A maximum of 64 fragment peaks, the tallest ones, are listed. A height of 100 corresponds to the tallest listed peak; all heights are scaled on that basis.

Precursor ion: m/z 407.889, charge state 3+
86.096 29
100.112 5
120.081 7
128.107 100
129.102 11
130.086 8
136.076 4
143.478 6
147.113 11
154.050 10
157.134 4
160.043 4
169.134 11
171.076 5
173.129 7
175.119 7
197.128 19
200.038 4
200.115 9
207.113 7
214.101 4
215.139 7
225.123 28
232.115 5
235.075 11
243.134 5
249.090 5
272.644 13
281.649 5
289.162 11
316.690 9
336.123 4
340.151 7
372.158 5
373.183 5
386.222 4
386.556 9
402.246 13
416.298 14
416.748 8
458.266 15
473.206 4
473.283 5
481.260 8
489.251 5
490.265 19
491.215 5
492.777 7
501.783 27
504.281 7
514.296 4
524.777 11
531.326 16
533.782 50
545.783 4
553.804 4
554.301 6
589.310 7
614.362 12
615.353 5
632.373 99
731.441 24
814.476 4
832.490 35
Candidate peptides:
1) (+42.01)-ISM(+15.99)TVTDRIK (confidence 85%)
Modified residues: acetylation on the N-terminus and oxidation on M3; Molecular formula: C51H92N14O18S; Theoretical neutral mass: 1220.6435 Da; Measured neutral mass: 1220.645 Da
Fragment matches:
- 86.10: L/I immonium
- 128.11: a1
- 129.10: y1-H2O
- 130.09: y1-NH3
- 147.11: y1
- 215.14: a2
- 225.12: b2-H2O
- 235.08: internal SM(+15.99)
- 243.13: b2
- 249.09: internal M(+15.99)T
- 316.69: y5²⁺
- 336.12: internal SM(+15.99)T
- 372.16: b3-H2O
- 373.18: internal TDR
- 386.56: p-CH4SO³⁺
- 416.30: y3
- 416.75: y7²⁺
- 458.27: y8-CH4SO²⁺
- 473.21: b4-H2O
- 481.26: y8-H2O²⁺
- 490.27: y8²⁺
- 491.22: b4
- 501.78: y9-CH4SO²⁺
- 514.30: y4-NH3
- 524.78: y9-H2O²⁺
- 531.33: y4
- 533.78: y9²⁺
- 614.36: y5-H2O
- 632.37: y5
- 731.44: y6
- 814.48: y7-H2O
- 832.49: y7

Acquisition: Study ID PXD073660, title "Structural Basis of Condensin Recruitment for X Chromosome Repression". This one is from Caenorhabditis elegans. Recorded for this sample: treatment: BS3 cross-linking; dose: 0.5 mM BS3; extract: in-gel trypsin digest of cross-linked bands. Digestion was done with trypsin. Instrument of acquisition: Orbitrap Ascend.